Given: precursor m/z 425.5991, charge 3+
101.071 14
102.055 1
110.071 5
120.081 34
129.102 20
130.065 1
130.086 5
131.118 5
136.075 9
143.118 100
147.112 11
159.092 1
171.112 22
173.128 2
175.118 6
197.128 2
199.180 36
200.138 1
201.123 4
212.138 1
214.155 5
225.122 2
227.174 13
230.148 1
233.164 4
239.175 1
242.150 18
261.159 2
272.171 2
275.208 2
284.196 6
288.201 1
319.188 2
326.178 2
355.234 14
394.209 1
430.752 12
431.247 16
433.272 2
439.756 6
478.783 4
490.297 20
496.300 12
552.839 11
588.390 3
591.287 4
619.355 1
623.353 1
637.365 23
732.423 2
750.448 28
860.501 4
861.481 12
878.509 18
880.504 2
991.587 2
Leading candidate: GILLQLFGGTKK, 0.99
PTMs: none
Mass error: -0.3 ppm
Share of listed intensity explained: 89%
Cleavages seen: 9 of 11
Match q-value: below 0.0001
Protein match: DNA replication licensing factor MCM4 (A0A7M7G9M3)
Location: 495-506
Taxon: Nasonia vitripennis
Measured neutral mass: 1273.775 Da
Fragment matches: [(101.071, "immonium Q"), (120.081, "immonium F"), (129.102, "y1-H2O"), (130.086, "y1-NH3"), (143.118, "a2"), (147.112, "y1"), (171.112, "b2"), (199.180, "int. IL-CO"), (212.138, "int. TK-H2O"), (214.155, "int. LQ-CO"), (227.174, "int. IL"), (230.148, "int. TK"), (233.164, "int. LF-CO"), (242.150, "int. LQ"), (261.159, "int. LF"), (275.208, "y2"), (284.196, "b3"), (319.188, "y6++"), (355.234, "int. LLQ"), (430.752, "y8-H2O++"), (431.247, "y8-NH3++"), (433.272, "y4"), (439.756, "y8++"), (490.297, "y5"), (496.300, "y9++"), (552.839, "y10++"), (619.355, "y6-H2O"), (637.365, "y6"), (750.448, "y7"), (860.501, "y8-H2O"), (861.481, "y8-NH3"), (878.509, "y8"), (991.587, "y9")]

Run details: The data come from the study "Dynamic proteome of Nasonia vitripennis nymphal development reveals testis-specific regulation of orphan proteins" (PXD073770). Species of origin: Nasonia vitripennis. Peptides were generated by digestion with trypsin. The mass spectrometer used for acquisition was Q Exactive HF.